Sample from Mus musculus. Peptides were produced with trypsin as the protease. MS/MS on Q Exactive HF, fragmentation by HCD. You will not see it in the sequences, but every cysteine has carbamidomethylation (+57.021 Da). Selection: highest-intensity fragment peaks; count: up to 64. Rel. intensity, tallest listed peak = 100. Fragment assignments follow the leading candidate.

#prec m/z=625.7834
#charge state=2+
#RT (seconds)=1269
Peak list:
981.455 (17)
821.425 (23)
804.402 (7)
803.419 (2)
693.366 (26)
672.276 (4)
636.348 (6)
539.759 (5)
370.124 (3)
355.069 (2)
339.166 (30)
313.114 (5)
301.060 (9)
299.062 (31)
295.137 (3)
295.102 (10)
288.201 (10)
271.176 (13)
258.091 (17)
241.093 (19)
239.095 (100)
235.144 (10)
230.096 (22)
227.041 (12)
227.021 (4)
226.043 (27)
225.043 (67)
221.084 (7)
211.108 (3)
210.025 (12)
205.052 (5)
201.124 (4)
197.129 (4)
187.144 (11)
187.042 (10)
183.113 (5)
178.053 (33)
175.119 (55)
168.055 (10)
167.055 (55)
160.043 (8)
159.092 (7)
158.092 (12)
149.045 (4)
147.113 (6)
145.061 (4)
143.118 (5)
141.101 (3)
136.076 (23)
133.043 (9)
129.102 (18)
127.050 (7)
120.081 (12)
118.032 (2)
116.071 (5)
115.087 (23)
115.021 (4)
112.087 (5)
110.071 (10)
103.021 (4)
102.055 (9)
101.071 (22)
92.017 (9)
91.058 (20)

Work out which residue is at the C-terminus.
The residue is arginine (R).

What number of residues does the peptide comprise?
Number of residues: 11.

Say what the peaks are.
imm. Q = 101.071 | imm. R-NH3 = 112.087 | imm. F = 120.081 | imm. C(cam) = 133.043 | a2 = 145.061 | y1-NH3 = 158.092 | y1 = 175.119 | y2-NH3 = 271.176 | y2 = 288.201 | y9^2 = 539.759 | y5 = 636.348 | y6 = 693.366 | y7-H2O = 803.419 | y7-NH3 = 804.402 | y7 = 821.425 | y8 = 981.455

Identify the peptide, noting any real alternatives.
GDPCQGSNFLR
Assignment confidence: high

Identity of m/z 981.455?
m/z 981.455, ion y8, the last 8 residues (CQGSNFLR), charge 1+.

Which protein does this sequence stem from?
PAN2-PAN3 deadenylation complex catalytic subunit Pan2 (Pan2, Q8BGF7), residues 571 to 581.

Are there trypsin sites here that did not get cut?
It has none.

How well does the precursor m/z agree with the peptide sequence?
The calculated m/z is 625.7828, so the error is +1.0 ppm.